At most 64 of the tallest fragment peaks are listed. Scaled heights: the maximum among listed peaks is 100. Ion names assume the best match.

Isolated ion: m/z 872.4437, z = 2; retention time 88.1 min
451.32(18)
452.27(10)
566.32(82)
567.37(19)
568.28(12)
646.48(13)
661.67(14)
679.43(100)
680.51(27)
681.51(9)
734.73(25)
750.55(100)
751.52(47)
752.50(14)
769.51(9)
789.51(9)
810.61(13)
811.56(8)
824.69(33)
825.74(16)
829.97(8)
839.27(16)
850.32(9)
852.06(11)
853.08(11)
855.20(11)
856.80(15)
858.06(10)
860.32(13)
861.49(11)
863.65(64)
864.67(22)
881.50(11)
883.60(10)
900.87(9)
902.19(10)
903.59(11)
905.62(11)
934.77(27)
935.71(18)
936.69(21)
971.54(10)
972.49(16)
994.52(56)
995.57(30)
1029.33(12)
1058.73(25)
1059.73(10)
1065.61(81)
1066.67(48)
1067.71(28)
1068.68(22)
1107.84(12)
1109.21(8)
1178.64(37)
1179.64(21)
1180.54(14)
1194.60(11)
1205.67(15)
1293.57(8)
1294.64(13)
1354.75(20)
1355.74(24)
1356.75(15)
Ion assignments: 451.32 y3, 566.32 y4, 750.55 y6, 1065.61 y9, 1194.60 y10, 1354.75 y11, 881.50 b7, 994.52 b8, 1178.64 b10, 679.43 y5 or b5, 567.37 y4 M+1, 751.52 y6 M+1, 995.57 b8 M+1, 1066.67 y9 M+1, 1179.64 b10 M+1
Candidates: {"LYIC(+57.02)EMALALDYLR": "high"}
Calculated mass: 1742.8736 Da
Precursor mass error: -0.4 ppm
Cleavages seen: 7 of 13
Species: Mus musculus
Neutral mass: 1742.873 Da

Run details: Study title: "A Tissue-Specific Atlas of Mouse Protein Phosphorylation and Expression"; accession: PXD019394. Species sampled: Mus musculus. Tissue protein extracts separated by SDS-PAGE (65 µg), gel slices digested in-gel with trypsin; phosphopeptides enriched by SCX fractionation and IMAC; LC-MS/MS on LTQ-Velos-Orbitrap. Experimental condition: run type: fraction series; material: brain; extract: whole proteome, in-gel tryptic digest; fraction: 7. Peptides were generated by digestion with trypsin. Peptides were fragmented with CID. Low-resolution MS/MS; allow 0.5 m/z on fragment masses.